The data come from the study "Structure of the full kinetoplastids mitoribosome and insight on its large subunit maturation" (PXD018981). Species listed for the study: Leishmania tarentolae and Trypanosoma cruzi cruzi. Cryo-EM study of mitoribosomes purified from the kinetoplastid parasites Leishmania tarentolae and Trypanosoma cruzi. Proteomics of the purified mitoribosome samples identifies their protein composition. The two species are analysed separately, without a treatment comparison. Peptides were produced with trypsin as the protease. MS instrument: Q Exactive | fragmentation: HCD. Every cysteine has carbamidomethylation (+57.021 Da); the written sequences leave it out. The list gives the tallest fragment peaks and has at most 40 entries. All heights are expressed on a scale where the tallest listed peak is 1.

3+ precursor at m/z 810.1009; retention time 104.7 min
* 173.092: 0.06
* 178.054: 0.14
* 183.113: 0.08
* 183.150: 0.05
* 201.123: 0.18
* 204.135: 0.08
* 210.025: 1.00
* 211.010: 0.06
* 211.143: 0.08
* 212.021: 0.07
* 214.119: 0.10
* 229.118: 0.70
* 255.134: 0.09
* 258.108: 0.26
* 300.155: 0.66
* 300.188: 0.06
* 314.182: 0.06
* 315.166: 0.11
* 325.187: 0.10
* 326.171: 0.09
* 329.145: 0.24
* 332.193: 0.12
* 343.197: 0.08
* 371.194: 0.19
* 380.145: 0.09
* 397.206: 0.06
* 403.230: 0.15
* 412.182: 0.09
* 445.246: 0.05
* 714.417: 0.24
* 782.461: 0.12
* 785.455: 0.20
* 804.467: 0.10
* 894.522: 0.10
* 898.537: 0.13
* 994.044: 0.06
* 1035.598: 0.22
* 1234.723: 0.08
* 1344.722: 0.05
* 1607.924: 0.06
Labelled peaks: 173.092 (internal AT) | 183.150 (internal PL-CO) | 201.123 (a2) | 204.135 (y2) | 211.143 (internal PL) | 214.119 (internal AAA) | 229.118 (b2) | 258.108 (internal DAA) | 300.155 (b3) | 314.182 (y3-H2O) | 315.166 (y3-NH3) | 326.171 (internal DPL) | 329.145 (internal DAAA) | 332.193 (y3) | 343.197 (a4) | 371.194 (b4) | 380.145 (internal TYD) | 403.230 (y4) | 445.246 (internal PLYA) | 714.417 (y7) | 785.455 (y8) | 804.467 (y15²⁺) | 898.537 (y9) | 994.044 (y18²⁺) | 1035.598 (y10) | 1234.723 (y12) | 1607.924 (y15)
Peptide: LDAAATYDPLYAKHLAPTLAQGK
Reliability: 99%
PTMs: none
Calculated monoisotopic mass: 2427.2798 Da
Matched intensity: 69%
Bond coverage: 13 of 22
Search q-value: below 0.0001
Protein: Trichohyalin (LtaPh_2210000, A0A640KG94)
Taxon: Leishmania tarentolae